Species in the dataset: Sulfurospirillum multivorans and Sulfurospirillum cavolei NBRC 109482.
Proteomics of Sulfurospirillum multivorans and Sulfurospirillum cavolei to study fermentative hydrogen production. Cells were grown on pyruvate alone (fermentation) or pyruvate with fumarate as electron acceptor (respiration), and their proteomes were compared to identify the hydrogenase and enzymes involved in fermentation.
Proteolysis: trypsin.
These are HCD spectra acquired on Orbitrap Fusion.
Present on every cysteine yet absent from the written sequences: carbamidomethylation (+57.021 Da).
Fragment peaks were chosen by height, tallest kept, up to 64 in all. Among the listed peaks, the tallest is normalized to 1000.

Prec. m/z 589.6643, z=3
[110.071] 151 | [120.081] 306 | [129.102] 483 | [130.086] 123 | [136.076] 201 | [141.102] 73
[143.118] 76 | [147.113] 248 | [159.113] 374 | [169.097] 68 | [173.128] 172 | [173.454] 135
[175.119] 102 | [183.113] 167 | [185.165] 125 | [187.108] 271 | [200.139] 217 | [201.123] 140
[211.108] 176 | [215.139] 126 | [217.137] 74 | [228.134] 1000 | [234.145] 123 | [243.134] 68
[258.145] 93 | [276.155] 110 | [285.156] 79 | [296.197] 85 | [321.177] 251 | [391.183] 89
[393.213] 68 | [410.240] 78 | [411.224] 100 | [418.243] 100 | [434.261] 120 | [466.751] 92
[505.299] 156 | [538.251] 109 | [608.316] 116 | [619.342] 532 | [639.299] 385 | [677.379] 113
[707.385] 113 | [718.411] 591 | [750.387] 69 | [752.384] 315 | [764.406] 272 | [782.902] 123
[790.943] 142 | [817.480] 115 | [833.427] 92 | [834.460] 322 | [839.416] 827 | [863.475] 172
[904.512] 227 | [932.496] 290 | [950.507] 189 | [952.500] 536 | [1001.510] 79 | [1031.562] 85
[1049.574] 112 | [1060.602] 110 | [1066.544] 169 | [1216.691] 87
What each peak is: H immonium (110.071), y1-H2O (129.102), y1-NH3 (130.086), y1 (147.113), a2 (159.113), b2-H2O (169.097), internal LS-CO (173.128), internal LS-H2O (183.113), b2 (187.108), internal LS (201.123), internal GGL (228.134), y2 (234.145), internal VNA (285.156), y3 (321.177), y4 (434.261), b11-H2O^2 (466.751), y5 (505.299), b7 (608.316), y6 (619.342), y14^2 (677.379), b8 (707.385), y7 (718.411), b9 (764.406), y17^2 (790.943), y8 (817.480), y18^2 (834.460), b10 (863.475), y9 (904.512), b11-H2O (932.496), b11 (950.507), b12-H2O (1031.562), b12 (1049.574), y11 (1060.602), y13 (1216.691)
Proposed sequence: VSGGLHGVGVSVVNALSSK
Est. probability: 99%
Modifications: none | Chemical formula: C76H131N23O25 | Theoretical neutral mass: 1765.9686 Da | Error: +1.4 ppm | Share of listed intensity explained: 60% | Bonds covered: 16 of 18 | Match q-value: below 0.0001 | Precursor neutral mass: 1765.971 Da | Order not shown by the fragments: G3-L5